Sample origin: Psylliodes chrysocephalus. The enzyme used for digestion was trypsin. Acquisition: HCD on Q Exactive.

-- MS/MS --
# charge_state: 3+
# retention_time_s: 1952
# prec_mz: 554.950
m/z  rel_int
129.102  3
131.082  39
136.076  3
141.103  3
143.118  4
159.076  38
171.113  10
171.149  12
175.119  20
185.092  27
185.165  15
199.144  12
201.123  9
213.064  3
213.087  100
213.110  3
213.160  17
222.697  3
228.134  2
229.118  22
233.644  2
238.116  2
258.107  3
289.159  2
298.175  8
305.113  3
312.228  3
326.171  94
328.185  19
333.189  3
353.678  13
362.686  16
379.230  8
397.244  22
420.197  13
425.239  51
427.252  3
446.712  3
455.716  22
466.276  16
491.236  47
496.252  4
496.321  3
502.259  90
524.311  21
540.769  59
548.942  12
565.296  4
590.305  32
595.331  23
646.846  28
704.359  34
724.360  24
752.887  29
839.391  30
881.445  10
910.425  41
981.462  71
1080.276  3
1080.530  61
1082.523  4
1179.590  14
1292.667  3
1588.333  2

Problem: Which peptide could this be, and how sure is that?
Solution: {"GTPDLVVAADEEYKR": 0.99}

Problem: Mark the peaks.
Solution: y1 175.119; y3 466.276; y3(2+) 233.644; y5 724.360; y5(2+) 362.686; y6 839.391; y6(2+) 420.197; y7 910.425; y7(2+) 455.716; y8 981.462; y8(2+) 491.236; y9 1080.530; y9(2+) 540.769; y10 1179.590; y10(2+) 590.305; y11(2+) 646.846; y12(2+) 704.359; y13(2+) 752.887; y13(3+) 502.259; b2 159.076; y4-H2O(2+) 289.159; y5-H2O(2+) 353.678; y7-H2O(2+) 446.712; b3-H2O 238.116; b6-H2O 565.296; a2 131.082; a3 228.134; precursor-H2O(3+) 548.942; VA-CO internal 143.118; VA internal 171.113; VV-CO internal 171.149; PD-CO internal 185.092; LV-CO internal 185.165; VV internal 199.144; DL-CO internal 201.123; PD internal 213.087; LV internal 213.160; DL internal 229.118; AAD internal 258.107; LVV internal 312.228; PDL internal 326.171; DLV internal 328.185; PDLV internal 425.239; DLVV internal 427.252; PDLVV internal 524.311; immonium Y 136.076